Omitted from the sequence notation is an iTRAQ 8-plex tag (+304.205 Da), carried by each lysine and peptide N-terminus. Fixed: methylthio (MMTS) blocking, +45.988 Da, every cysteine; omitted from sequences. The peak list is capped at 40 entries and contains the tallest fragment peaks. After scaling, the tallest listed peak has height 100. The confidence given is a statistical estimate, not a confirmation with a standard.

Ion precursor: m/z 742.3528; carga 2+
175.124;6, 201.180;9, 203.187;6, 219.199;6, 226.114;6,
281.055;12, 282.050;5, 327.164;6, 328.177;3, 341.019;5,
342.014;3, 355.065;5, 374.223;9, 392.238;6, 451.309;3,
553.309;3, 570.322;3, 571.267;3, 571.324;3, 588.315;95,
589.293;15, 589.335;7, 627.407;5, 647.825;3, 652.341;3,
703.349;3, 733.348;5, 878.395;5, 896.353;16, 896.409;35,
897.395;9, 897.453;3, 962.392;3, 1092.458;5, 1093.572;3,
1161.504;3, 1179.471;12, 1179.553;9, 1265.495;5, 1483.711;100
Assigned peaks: 175.124 y1; 588.315 y5; 703.349 y6; 1092.458 y9; 392.238 b1; 652.341 b3; 896.409 b5; 878.395 b5-H2O; 733.348 precursor-H2O 2+; 1483.711 precursor
First choice: SMEEDPQTSR [90%]
Modifications: only the fixed ones; Formula: C52[13C]7H98N17[15N]O24S; Precursor error: -1.1 ppm; Backbone bonds with an ion: 5 of 9; Source protein: DNA-dependent protein kinase catalytic subunit (PRKDC, P78527); Species: Homo sapiens; Precursor neutral mass: 1482.691 Da

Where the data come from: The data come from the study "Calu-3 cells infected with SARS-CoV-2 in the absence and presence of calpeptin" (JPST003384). Organism: Homo sapiens. Experimental condition: strain: Calu-3; material: cells. The proteins were cleaved with trypsin. The instrument was TripleTOF 5600.